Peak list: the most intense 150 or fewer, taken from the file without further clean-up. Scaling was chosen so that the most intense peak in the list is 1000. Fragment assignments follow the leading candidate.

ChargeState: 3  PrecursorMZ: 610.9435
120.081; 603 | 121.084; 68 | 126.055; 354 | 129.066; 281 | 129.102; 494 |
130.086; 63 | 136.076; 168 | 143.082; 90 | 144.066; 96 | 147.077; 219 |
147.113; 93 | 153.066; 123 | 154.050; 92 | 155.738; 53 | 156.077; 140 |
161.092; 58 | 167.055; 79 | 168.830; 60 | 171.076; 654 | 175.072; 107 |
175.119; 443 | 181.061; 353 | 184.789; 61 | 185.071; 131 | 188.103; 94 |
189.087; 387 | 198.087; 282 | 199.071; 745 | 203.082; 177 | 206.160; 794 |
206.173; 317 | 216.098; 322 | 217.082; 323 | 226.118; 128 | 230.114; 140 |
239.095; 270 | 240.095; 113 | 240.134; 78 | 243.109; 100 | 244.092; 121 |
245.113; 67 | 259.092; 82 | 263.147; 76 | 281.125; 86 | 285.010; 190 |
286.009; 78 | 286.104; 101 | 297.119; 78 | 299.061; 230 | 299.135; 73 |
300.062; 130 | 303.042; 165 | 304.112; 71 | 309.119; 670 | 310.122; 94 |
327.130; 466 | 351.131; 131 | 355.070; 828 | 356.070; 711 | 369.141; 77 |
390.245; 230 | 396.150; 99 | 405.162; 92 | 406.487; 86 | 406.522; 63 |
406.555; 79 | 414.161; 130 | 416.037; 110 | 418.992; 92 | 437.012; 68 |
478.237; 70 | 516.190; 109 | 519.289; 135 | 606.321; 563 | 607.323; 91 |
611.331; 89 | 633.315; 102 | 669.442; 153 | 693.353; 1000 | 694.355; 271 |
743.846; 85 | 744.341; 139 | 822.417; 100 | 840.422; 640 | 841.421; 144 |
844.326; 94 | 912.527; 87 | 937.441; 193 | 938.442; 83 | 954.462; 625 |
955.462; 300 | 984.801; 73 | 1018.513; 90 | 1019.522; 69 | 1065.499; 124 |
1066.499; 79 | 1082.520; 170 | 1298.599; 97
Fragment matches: 175.12 y1, 390.25 y3, 519.29 y4, 606.32 y5, 693.35 y6, 840.42 y7, 954.46 y8, 1082.52 y9, 1298.60 y11, 743.85 y13^2, 217.08 b2, 822.42 y7-18, 937.44 y8-17, 1065.50 y9-17, 199.07 b2-18, 327.13 b3-18, 414.16 b4-18, 516.19 b5-17, 189.09 a2, 286.10 internal-STD-18, 304.11 internal-STD, 405.16 internal-STDT, 120.08 imm(F), 121.08 imm(F) iso1, 607.32 y5 iso1, 694.36 y6 iso1, 744.34 y13^2 iso1, 841.42 y7 iso1, 938.44 y8-17 iso1, 955.46 y8 iso1, 1066.50 y9-17 iso1
Suggested sequence: ESQSTDTQNFSSESKR - 0.99
Modifications: none
Elemental formula: C72H115N23O33
Theoretical neutral mass: 1829.8028 Da
Intensity explained: 42%
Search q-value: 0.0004
Source protein: Insulin-like growth factor-binding protein 3 (IGFBP3, P17936)
Location: 191-206
Observed mass: 1829.809 Da
Specificity: one end was not made by the enzyme

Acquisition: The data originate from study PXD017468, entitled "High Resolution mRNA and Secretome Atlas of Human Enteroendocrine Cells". The biological material was derived from Homo sapiens. Recorded for this sample: material: organoid conditioned medium; treatment: forskolin; dose: 10 µM; time: 24 h secretion after 5 days differentiation; extract: 10 kDa filtrate, endogenous peptides. Digestion: trypsin. The mass spectrometer used was Q Exactive HF, with HCD as the fragmentation method.